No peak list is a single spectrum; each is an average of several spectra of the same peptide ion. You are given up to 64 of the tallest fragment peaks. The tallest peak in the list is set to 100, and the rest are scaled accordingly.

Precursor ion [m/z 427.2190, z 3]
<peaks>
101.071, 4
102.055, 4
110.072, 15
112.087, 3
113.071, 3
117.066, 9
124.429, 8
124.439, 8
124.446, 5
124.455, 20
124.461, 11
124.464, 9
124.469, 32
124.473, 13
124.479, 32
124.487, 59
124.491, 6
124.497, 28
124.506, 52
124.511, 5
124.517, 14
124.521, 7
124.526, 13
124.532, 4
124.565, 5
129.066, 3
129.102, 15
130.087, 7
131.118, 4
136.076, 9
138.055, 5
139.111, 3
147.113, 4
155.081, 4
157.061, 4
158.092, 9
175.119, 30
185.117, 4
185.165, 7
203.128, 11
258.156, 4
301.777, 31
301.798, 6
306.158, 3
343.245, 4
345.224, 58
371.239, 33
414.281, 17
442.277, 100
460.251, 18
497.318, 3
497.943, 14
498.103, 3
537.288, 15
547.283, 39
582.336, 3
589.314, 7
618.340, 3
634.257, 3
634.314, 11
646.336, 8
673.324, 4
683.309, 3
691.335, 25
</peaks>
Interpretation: RTIAM[Oxidation]GSSDGLR (confidence 99%)
Intensity explained: 42%; Taxon: Escherichia coli
Annotation:
- 112.087: imm. R-NH3
- 158.092: y1-NH3
- 175.119: y1
- 258.156: b2
- 343.245: a3
- 345.224: y3
- 371.239: b3
- 414.281: a4
- 442.277: b4
- 460.251: y4
- 547.283: y5
- 582.336: b6-CH4SO
- 589.314: b5
- 618.340: a6
- 634.314: y6
- 646.336: b6
- 673.324: y7-H2O
- 691.335: y7

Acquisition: Species of origin: Escherichia coli. Fragmentation mode: HCD.